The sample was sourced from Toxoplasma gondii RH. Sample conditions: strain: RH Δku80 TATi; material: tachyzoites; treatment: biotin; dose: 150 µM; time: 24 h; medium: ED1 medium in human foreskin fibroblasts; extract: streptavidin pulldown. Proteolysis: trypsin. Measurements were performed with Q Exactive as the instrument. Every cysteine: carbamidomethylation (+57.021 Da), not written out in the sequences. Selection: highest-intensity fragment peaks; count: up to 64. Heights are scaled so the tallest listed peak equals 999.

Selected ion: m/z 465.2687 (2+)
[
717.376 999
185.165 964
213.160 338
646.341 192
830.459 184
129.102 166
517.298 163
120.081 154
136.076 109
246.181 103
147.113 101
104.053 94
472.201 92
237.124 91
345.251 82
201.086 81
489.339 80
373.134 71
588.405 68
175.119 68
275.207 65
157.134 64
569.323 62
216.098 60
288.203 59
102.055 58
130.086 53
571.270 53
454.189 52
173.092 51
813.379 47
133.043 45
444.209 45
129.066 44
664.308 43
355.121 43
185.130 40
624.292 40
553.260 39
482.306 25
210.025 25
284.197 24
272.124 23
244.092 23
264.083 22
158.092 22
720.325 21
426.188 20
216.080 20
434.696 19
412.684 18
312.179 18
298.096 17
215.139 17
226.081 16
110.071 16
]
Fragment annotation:
ion	m/z
imm. E	102.055
y1-H2O	129.102
y1-NH3	130.086
y1	147.113
int(LA-CO)	157.134
int(AE-CO)	173.092
int(LA)	185.130
a2	185.165
int(AE)	201.086
b2	213.160
y2	246.181
int(GDV)	272.124
b3	284.197
y3	345.251
int(AEGD)	373.134
y5	517.298
y6	646.341
y7	717.376
y8	830.459
Rank 1: VLAEGDVVK
Certainty: almost certain
Modifications: none; Monoisotopic mass: 928.5229 Da; Intensity explained: 68%; Cleavages seen: 7 of 8; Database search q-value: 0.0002; Protein's organism: Toxoplasma gondii; Precursor neutral mass: 928.523 Da